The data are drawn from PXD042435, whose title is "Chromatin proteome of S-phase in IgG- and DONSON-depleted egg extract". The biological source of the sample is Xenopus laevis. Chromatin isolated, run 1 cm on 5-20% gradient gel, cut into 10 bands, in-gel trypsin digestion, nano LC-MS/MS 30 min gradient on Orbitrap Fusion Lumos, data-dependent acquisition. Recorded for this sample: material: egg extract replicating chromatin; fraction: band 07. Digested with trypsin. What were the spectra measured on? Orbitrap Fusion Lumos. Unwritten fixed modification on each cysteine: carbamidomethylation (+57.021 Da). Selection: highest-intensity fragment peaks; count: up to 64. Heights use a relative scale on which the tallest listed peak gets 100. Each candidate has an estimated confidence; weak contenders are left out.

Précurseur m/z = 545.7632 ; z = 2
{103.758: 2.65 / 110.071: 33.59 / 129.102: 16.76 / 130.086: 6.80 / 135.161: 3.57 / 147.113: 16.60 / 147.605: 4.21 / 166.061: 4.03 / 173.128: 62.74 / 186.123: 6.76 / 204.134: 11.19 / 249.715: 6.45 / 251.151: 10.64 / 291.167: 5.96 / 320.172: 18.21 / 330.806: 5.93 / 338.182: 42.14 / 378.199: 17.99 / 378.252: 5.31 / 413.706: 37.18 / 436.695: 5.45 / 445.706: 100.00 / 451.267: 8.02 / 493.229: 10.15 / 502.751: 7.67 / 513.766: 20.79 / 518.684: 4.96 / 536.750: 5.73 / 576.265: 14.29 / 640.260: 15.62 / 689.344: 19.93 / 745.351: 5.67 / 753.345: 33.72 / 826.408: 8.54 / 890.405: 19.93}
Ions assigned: 147.11 [y1] | 204.13 [y2] | 291.17 [y3] | 378.20 [y4] | 493.23 [y5] | 640.26 [y6] | 753.35 [y7] | 890.41 [y8] | 445.71 [y8++] | 338.18 [b3] | 451.27 [b4] | 129.10 [y1-H2O] | 130.09 [y1-NH3] | 186.12 [y2-H2O] | 576.27 [y6-CH4SO] | 689.34 [y7-CH4SO] | 826.41 [y8-CH4SO] | 413.71 [y8-CH4SO++] | 436.70 [y8-H2O++] | 320.17 [b3-H2O] | 173.13 [a2] | 513.77 [p-CH4SO++] | 251.15 [int IH] | 110.07 [Imm-H]
Suggested sequence: SIHLM[Oxidation]DSSGK (99%)
Calculated monoisotopic mass: 1089.5125 Da; Mass error: -0.6 ppm; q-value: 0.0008; Measured neutral mass: 1089.512 Da; Residues whose order the peaks leave open: S1-I2